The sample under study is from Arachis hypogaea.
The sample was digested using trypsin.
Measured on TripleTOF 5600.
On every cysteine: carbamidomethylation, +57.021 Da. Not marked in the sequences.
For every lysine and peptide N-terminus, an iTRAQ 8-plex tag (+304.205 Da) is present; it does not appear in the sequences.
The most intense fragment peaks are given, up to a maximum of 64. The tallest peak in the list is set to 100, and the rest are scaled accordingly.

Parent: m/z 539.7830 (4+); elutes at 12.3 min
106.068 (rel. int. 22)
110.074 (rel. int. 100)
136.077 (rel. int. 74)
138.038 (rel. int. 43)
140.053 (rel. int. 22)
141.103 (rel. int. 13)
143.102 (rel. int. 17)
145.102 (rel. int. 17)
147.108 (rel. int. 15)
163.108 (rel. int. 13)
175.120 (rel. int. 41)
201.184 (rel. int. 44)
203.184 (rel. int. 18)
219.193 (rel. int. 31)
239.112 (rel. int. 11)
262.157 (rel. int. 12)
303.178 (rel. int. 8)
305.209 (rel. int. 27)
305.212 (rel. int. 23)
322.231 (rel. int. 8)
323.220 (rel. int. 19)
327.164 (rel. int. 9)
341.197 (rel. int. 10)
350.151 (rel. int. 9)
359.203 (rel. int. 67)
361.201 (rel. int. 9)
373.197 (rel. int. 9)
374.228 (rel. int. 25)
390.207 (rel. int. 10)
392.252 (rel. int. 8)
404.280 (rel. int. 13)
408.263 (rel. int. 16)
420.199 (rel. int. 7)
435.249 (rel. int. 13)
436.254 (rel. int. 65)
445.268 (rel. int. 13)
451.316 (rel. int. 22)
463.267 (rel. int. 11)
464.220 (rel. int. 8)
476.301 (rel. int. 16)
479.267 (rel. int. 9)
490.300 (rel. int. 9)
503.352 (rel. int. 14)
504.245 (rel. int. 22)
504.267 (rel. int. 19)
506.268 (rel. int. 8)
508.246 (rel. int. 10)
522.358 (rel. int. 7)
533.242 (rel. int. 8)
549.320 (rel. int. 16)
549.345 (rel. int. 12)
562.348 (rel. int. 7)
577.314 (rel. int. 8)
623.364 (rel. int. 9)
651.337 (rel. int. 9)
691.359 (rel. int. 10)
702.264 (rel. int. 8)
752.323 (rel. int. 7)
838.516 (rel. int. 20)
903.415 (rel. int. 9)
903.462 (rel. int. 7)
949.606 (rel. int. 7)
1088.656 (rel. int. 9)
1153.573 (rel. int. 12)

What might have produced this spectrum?
  MIQPQTHLNVADNSGAR: 99%

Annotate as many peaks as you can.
{"110.074": "immonium H", "175.120": "y1", "303.178": "y3", "305.212": "whole tag", "390.207": "y4", "408.263": "a1", "436.254": "b1", "504.245": "y5", "549.345": "b2", "577.314": "int. PQTHL", "903.415": "y9", "1153.573": "y11"}

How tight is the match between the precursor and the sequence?
Error -3.8 ppm vs. calculated m/z 539.7850.

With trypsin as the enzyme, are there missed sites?
Missed cleavages: none.

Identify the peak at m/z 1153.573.
It is y11 at m/z 1153.573: the last 11 residues (HLNVADNSGAR), charge 1+.